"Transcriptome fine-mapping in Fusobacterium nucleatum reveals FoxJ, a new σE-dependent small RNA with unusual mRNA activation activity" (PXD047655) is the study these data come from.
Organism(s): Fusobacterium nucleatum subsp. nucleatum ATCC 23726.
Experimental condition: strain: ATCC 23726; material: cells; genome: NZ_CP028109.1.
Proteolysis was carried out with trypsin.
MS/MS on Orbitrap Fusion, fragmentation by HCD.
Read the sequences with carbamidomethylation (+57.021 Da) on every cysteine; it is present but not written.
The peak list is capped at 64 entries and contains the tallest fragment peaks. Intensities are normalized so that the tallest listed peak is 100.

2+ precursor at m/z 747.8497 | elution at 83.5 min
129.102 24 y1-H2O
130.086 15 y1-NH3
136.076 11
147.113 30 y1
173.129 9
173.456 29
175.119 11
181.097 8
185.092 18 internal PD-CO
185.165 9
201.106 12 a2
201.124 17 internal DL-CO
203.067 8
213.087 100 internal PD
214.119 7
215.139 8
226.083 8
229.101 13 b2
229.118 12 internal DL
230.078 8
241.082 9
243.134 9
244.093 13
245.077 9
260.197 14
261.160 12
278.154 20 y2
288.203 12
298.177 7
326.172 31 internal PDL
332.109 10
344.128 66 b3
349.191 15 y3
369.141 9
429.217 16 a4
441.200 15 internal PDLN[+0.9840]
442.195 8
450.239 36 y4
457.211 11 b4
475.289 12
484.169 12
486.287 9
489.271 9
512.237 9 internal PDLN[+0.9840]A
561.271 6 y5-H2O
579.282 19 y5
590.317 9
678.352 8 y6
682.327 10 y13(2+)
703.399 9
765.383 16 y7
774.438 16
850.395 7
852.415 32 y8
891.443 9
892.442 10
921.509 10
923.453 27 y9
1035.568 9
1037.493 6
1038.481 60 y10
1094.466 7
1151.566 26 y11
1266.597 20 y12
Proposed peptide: MPDLN[+0.9840]ASSVETAMK [secure]
Precursor error: +7.1 ppm
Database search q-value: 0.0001
Protein match: Large ribosomal subunit protein uL11 (rplK, Q8RHI2)
Species: Fusobacterium nucleatum
Precursor neutral mass: 1493.685 Da
Order taken from the database: none